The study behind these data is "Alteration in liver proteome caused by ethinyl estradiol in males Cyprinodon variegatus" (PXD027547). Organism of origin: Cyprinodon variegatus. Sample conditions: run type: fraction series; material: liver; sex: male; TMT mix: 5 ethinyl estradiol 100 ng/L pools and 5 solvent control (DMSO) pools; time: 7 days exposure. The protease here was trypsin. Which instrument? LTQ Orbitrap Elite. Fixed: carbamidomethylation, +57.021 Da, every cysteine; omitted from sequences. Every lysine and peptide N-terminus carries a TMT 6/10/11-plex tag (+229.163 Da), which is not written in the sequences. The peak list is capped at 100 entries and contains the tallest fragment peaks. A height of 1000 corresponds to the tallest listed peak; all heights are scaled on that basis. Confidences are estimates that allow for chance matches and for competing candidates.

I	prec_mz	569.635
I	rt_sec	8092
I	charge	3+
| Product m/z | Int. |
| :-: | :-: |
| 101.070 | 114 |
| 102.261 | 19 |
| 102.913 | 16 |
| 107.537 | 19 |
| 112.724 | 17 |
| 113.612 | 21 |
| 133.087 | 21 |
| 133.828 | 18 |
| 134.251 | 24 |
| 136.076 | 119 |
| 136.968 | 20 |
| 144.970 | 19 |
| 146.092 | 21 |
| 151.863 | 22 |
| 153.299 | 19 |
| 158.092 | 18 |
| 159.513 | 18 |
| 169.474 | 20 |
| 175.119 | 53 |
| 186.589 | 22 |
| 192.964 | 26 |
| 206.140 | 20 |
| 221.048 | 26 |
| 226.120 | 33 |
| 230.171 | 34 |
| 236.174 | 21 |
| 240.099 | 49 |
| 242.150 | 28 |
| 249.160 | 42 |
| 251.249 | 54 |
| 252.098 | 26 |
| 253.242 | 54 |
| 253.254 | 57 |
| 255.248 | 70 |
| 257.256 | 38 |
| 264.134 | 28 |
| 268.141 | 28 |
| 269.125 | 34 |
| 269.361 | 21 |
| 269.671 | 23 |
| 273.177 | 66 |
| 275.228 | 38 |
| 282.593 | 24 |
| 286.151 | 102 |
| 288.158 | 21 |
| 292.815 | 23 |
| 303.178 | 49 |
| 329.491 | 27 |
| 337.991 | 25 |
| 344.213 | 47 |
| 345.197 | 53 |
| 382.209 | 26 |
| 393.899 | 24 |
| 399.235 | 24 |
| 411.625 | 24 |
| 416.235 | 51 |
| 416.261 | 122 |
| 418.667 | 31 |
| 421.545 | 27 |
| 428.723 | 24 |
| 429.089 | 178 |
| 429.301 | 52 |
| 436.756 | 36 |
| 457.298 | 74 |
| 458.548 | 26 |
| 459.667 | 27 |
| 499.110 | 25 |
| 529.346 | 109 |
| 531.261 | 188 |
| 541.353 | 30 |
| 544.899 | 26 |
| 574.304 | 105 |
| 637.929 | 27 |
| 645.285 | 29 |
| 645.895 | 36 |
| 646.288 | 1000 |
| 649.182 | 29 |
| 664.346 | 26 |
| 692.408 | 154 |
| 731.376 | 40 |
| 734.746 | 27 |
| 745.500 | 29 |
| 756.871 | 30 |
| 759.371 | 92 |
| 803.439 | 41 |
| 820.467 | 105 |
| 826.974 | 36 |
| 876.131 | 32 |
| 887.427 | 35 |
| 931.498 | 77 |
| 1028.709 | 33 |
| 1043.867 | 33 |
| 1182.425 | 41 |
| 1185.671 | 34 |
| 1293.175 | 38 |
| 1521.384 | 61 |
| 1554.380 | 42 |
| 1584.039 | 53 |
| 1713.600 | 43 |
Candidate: DADDIQQYLLQR
Estimated probability: 99%
Monoisotopic mass: 1705.8838 Da; Cleavages seen: 11 of 11; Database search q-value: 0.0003; Protein match: Aminopeptidase (A0A3Q2E5U5); Location: 916-927; Species: Cyprinodon variegatus
Peaks accounted for:
Imm-Q	101.07
Imm-Y	136.08
y1-17	158.09
y1	175.12
whole tag	230.17
internal-IQ	242.15
y2-17	286.15
y2	303.18
b1	345.20
y3-17	399.24
b2	416.24
y3	416.26
y4	529.35
b3	531.26
b4	646.29
y5	692.41
a5	731.38
b5	759.37
y6-17	803.44
y6	820.47
b6	887.43
y7-17	931.50